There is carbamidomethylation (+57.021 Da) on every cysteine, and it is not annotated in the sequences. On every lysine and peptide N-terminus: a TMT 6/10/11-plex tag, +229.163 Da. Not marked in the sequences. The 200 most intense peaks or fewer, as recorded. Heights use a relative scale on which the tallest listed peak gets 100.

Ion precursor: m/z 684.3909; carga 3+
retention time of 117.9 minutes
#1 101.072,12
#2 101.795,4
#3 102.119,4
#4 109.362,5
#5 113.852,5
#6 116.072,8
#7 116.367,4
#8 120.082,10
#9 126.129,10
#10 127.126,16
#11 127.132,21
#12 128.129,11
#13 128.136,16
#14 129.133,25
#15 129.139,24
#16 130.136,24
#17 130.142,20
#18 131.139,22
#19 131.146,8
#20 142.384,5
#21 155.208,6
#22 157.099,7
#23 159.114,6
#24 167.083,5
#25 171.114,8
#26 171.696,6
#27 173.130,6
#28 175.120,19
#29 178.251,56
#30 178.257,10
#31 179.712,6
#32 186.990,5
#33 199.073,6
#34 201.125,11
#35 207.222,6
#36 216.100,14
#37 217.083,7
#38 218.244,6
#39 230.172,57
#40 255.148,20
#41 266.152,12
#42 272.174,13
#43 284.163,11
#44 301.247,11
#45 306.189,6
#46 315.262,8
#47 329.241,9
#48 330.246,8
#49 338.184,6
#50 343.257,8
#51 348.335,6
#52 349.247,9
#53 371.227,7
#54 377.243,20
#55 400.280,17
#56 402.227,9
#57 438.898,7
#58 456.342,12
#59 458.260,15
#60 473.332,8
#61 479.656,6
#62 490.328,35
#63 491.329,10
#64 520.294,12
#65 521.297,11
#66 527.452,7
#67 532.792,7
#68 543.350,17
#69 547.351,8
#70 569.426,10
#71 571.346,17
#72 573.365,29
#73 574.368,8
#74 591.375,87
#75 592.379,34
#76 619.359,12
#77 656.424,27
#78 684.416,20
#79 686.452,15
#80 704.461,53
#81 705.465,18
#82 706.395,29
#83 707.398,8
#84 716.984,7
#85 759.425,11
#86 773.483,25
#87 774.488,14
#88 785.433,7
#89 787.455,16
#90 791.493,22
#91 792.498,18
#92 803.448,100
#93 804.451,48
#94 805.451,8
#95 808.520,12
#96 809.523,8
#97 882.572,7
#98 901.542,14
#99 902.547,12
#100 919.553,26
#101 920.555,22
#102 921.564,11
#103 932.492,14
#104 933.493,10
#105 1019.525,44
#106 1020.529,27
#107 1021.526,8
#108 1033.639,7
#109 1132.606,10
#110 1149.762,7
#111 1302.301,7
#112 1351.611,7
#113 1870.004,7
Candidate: FLTLSQLSEPSVFTPR (99%)
Mods: only the fixed ones | Molecular formula: C92[13C]4H152N21[15N]O27 | Share of listed intensity explained: 70% | Protein match: Uncharacterized protein (Dhaf_0668, B8FVU7) | Neutral mass: 2050.151 Da | Stretches of unproven order: F13-T14
Peaks accounted for: [(101.072, "immonium Q"), (120.082, "immonium F"), (126.129, "reporter"), (127.126, "reporter"), (127.132, "reporter"), (128.129, "reporter"), (128.136, "reporter"), (129.133, "reporter"), (129.139, "reporter"), (130.136, "reporter"), (130.142, "reporter"), (131.139, "reporter"), (131.146, "reporter"), (173.130, "internal LS-CO"), (175.120, "y1"), (199.073, "internal SE-H2O"), (201.125, "internal LS"), (216.100, "internal SQ"), (217.083, "internal SE"), (230.172, "tag ion"), (255.148, "y2-NH3"), (266.152, "internal PSV-H2O"), (272.174, "y2"), (284.163, "internal PSV"), (349.247, "a1"), (377.243, "b1"), (402.227, "y7 2+"), (490.328, "b2"), (491.329, "b2 isotope"), (520.294, "y4"), (573.365, "b3-H2O"), (574.368, "b3-H2O isotope"), (591.375, "b3"), (592.379, "b3 isotope"), (619.359, "y5"), (686.452, "b4-H2O"), (704.461, "b4"), (705.465, "b4 isotope"), (706.395, "y6"), (707.398, "y6 isotope"), (773.483, "b5-H2O"), (774.488, "b5-H2O isotope"), (785.433, "y7-H2O"), (791.493, "b5"), (792.498, "b5 isotope"), (803.448, "y7"), (804.451, "y7 isotope"), (805.451, "y7 2nd isotope"), (901.542, "b6-H2O"), (902.547, "b6-H2O isotope"), (919.553, "b6"), (920.555, "b6 isotope"), (921.564, "b6 2nd isotope"), (932.492, "y8"), (933.493, "y8 isotope"), (1019.525, "y9"), (1020.529, "y9 isotope"), (1021.526, "y9 2nd isotope"), (1132.606, "y10")]

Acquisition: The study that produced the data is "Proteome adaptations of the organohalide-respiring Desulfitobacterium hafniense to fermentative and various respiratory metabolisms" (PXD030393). Species sampled: Desulfitobacterium hafniense DCB-2. Sample details: strain: DCB-2; material: cells; extract: OFF-Gel peptide fraction; fraction: 07. Digest: trypsin. The fragmentation method was HCD, and the measurements were made on Orbitrap Fusion Lumos.